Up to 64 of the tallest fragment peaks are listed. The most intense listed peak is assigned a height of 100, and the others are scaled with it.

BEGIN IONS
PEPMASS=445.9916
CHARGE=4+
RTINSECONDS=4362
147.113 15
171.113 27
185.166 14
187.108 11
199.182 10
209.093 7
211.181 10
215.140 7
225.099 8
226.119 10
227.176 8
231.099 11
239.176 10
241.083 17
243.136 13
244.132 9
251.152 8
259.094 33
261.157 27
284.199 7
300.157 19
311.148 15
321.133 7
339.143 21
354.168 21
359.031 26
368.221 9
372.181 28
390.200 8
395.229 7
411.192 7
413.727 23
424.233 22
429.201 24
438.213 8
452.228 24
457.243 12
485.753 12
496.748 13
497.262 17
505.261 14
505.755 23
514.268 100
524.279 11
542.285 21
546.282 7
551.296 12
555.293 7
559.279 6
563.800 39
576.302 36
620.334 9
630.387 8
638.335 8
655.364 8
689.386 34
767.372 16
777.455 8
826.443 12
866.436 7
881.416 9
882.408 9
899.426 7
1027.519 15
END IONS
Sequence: GLEELLVGGSHLK(cm)ENK (confidence 0.75)
Observed mass: 1779.937 Da
Labelled peaks:
147.113	y1
171.113	b2
199.182	LL-CO internal
215.140	LE-CO internal
225.099	SH internal
227.176	LL internal
231.099	EE-CO internal
241.083	EE-H2O internal
243.136	LE internal
244.132	y2-NH3
251.152	HL internal
259.094	EE internal
261.157	y2
300.157	b3
339.143	GGSH internal
354.168	LEE-H2O internal
372.181	LEE internal
390.200	y3
411.192	b4-H2O
413.727	y6^2
429.201	b4
457.243	y7^2
485.753	y8^2
505.261	y9-H2O^2
505.755	y9-NH3^2
514.268	y9^2
524.279	b5-H2O
542.285	b5
559.279	y4-NH3
563.800	y10^2
576.302	y4
655.364	b6
689.386	y5
826.443	y6
1027.519	y9

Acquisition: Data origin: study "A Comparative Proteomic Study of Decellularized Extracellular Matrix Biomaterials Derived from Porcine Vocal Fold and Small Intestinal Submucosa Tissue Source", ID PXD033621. Source species: Sus scrofa. enzyme=trypsin. The spectra were recorded on Orbitrap Fusion.